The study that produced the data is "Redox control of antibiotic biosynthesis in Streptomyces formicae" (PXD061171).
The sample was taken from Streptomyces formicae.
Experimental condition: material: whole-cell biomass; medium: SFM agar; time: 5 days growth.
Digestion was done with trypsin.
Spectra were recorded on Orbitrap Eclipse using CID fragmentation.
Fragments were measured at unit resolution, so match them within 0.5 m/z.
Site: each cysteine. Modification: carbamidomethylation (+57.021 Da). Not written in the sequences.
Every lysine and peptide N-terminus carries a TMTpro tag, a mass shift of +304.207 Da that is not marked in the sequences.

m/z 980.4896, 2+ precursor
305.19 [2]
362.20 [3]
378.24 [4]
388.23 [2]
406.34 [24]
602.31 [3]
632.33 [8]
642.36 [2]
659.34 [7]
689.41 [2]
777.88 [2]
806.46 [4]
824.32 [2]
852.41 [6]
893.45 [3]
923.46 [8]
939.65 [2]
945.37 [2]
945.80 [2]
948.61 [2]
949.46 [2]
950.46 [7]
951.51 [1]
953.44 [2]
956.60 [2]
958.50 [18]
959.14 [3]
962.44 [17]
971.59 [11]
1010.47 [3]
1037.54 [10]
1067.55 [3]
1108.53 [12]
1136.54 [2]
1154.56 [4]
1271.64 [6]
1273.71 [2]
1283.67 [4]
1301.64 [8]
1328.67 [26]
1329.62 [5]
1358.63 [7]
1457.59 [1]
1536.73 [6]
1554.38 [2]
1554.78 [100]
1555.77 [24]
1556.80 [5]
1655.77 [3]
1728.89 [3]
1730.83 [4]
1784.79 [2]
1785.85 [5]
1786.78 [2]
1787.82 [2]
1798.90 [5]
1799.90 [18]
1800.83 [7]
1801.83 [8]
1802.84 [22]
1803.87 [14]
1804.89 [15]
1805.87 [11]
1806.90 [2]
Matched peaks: 602.31 y6; 659.34 y7; 806.46 y8; 893.45 y9; 950.46 y10; 1037.54 y11; 1108.53 y12; 1271.64 y13; 1328.67 y14; 1554.78 y16; 406.34 b1; 632.33 b3; 689.41 b4; 852.41 b5; 923.46 b6; 1010.47 b7; 1067.55 b8; 1154.56 b9; 1301.64 b10; 1358.63 b11; 1556.80 b13; 1728.89 b15; 1785.85 b16; 642.36 y7-17; 1536.73 y16-18; 1136.54 b9-18; 1283.67 b10-18; 378.24 a1; 824.32 a5; 971.59 p-18^2; 951.51 y10+i; 1329.62 y14+i; 1555.77 y16+i; 1786.78 b16+i
Top candidate: TPEGYASGSFGPTTAGR (prob. 99%)
Modified residues: only the fixed ones
Chemical formula: C79[13C]7H131N21[15N]2O29
Monoisotopic mass: 1958.9659 Da
Precursor error: -0.6 ppm
Share of listed intensity explained: 65%
Bonds covered: 13 of 16
Neutral mass: 1958.965 Da